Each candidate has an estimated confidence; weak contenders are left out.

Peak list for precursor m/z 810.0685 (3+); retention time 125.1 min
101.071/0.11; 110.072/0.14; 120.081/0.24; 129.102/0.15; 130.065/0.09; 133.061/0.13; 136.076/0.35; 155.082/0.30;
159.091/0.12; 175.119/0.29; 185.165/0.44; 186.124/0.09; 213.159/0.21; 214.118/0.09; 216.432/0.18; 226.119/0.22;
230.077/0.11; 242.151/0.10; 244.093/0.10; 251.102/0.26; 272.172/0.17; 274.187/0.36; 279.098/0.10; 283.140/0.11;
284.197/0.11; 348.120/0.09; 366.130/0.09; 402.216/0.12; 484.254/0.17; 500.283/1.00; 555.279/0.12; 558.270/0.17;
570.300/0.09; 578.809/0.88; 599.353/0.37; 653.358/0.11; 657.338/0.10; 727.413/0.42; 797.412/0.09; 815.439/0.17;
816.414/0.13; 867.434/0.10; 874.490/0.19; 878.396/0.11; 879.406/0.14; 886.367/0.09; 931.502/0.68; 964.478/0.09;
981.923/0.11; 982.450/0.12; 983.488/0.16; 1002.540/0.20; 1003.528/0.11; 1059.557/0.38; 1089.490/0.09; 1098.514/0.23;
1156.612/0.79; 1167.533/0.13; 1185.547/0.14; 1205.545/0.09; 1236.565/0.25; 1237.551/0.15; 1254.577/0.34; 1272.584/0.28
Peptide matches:
- VITTHTSGWDSSPGAGFQVPEVR	high
Calculated mass: 2427.1819 Da | Precursor error: +0.7 ppm | Matched intensity: 69% | Backbone bonds with an ion: 16 of 22 | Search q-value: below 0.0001
Assigned peaks:
500.283  y4+
578.809  y11++
1156.612  y11+
931.502  y8+
185.165  a2+
727.413  y6+
1059.557  y10+
599.353  y5+
274.187  y2+
1254.577  b12-H2O+
155.082  internal PG
175.119  y1+
1272.584  b12+
120.081  imm. F
1098.514  b10+
226.119  internal PGA
213.159  b2+
1002.540  y9+
874.490  y7+
558.270  internal PGAGFQ
983.488  b9+
110.072  imm. H
1185.547  b11+
879.406  y17-H2O++
1167.533  b11-H2O+
159.091  imm. W
101.071  imm. Q
283.140  internal PGAG
653.358  b6+
657.338  y13-NH3++
797.412  b8+
570.300  y11-NH3++

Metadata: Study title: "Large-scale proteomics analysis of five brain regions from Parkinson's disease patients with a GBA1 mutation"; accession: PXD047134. Origin (species): Homo sapiens. The sample: material: brain tissue; clinical group: idiopathic Parkinson's disease. Peptides were produced with trypsin as the protease. Tandem mass spectra were obtained on Q Exactive HF by means of HCD fragmentation.